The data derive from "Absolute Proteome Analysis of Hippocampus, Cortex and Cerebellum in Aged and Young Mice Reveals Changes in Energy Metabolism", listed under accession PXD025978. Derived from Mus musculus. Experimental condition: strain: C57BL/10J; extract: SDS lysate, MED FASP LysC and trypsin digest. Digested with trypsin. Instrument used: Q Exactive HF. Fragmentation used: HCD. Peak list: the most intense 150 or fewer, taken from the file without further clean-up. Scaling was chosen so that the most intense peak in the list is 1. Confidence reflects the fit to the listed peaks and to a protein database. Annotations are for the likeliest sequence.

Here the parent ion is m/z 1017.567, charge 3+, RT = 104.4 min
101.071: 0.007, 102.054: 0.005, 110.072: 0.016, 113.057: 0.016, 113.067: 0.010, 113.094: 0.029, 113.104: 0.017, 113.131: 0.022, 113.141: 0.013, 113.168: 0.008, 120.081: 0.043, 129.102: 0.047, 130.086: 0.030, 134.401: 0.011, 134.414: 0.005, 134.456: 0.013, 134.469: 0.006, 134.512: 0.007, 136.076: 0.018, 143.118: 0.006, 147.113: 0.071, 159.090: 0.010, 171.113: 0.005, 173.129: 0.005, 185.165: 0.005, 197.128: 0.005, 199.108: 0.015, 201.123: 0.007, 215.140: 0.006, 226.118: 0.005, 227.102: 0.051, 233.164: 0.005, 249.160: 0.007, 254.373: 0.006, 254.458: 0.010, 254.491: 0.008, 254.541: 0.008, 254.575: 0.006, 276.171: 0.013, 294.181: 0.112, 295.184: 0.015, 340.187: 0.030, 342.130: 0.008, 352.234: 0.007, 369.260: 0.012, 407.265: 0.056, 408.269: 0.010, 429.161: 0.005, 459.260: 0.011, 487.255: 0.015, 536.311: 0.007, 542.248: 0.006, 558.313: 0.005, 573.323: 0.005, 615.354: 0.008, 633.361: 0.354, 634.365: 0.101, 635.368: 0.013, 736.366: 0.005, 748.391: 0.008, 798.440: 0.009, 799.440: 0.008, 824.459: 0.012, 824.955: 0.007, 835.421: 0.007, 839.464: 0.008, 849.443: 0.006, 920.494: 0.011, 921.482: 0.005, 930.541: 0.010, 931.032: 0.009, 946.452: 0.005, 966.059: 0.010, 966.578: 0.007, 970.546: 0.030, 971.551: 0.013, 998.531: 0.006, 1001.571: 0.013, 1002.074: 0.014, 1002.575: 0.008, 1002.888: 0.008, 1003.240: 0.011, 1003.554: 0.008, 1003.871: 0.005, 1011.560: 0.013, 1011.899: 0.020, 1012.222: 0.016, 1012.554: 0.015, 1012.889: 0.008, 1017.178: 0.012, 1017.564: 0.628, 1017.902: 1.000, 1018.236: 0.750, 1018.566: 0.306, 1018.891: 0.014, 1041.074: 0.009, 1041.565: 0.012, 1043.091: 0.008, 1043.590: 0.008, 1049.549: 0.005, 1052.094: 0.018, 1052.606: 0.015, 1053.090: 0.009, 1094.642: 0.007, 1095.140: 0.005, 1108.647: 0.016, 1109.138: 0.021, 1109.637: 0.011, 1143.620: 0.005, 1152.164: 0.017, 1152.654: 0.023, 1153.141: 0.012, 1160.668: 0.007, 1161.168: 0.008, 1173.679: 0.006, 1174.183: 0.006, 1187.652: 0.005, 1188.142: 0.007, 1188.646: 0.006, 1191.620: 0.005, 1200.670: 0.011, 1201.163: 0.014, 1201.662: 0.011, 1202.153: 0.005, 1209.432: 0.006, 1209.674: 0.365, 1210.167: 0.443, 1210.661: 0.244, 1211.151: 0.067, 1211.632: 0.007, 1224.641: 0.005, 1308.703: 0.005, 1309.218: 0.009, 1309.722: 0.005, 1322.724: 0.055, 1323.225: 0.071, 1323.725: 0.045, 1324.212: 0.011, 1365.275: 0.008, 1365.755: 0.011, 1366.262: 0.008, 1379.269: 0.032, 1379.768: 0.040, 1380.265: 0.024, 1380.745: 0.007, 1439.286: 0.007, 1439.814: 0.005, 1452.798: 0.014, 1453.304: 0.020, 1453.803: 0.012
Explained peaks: 147.11 -> y1, 294.18 -> y2, 407.27 -> y3, 536.31 -> y4, 633.36 -> y5, 748.39 -> y6, 835.42 -> y7, 1049.55 -> y9, 1191.62 -> y11, 1041.07 -> y20(2+), 369.26 -> b3, 970.55 -> b8, 824.46 -> b15(2+), 930.54 -> b17(2+), 966.06 -> b18(2+), 1001.57 -> b19(2+), 1052.09 -> b20(2+), 1108.65 -> b21(2+), 1152.16 -> b22(2+), 1209.67 -> b23(2+), 1322.72 -> b25(2+), 1379.27 -> b26(2+), 1452.80 -> b27(2+), 129.10 -> y1-18, 130.09 -> y1-17, 276.17 -> y2-18, 615.35 -> y5-18, 352.23 -> b3-17, 233.16 -> b4-17(2+), 839.46 -> b7-17, 1043.09 -> b20-18(2+), 1143.62 -> b22-17(2+), 1200.67 -> b23-18(2+), 185.17 -> a2, 1011.56 -> parent-18(3+), 1017.56 -> parent(3+), 143.12 -> int. VA-28, 171.11 -> int. VA, 173.13 -> int. LS-28, 197.13 -> int. IT-18, 199.11 -> int. PE-28, 201.12 -> int. LS, 215.14 -> int. IT, 227.10 -> int. PE, 340.19 -> int. PEL, 342.13 -> int. DPE, 429.16 -> int. SDPE, 487.26 -> int. PELF, 101.07 -> immonium Q, 102.05 -> immonium E, 120.08 -> immonium F, 159.09 -> immonium W, 295.18 -> y2 iso1, 408.27 -> y3 iso1, 634.37 -> y5 iso1, 635.37 -> y5 iso2, 824.96 -> b15(2+) iso1, 971.55 -> b8 iso1, 1002.07 -> b19(2+) iso1, 1002.58 -> b19(2+) iso2, 1011.90 -> parent-18(3+) iso1, 1017.90 -> parent(3+) iso1, 1018.24 -> parent(3+) iso2, 1018.57 -> parent(3+) iso3, 1043.59 -> b20-18(2+) iso1, 1201.16 -> b23-18(2+) iso1, 1201.66 -> b23-18(2+) iso2, 1202.15 -> b23-18(2+) iso3, 1210.17 -> b23(2+) iso1, 1210.66 -> b23(2+) iso2, 1323.23 -> b25(2+) iso1, 1323.73 -> b25(2+) iso2, 1379.77 -> b26(2+) iso1, 1380.27 -> b26(2+) iso2, 1453.30 -> b27(2+) iso1, 1453.80 -> b27(2+) iso2
Suggested sequence: IVRITWSNPPAQGARIVAATLSDPELFK
Assignment confidence: secure
Other contenders: none
Modifications: none; Share of listed intensity explained: 88%; Bonds covered: 14 of 27; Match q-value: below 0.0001; Source protein: Aspartate aminotransferase, cytoplasmic (Got1, P05201); Residues: 291-318; Species: Mus musculus; Measured neutral mass: 3049.679 Da; Order taken from the database: I1-R3, I4-N8, P9-R15, I16-V17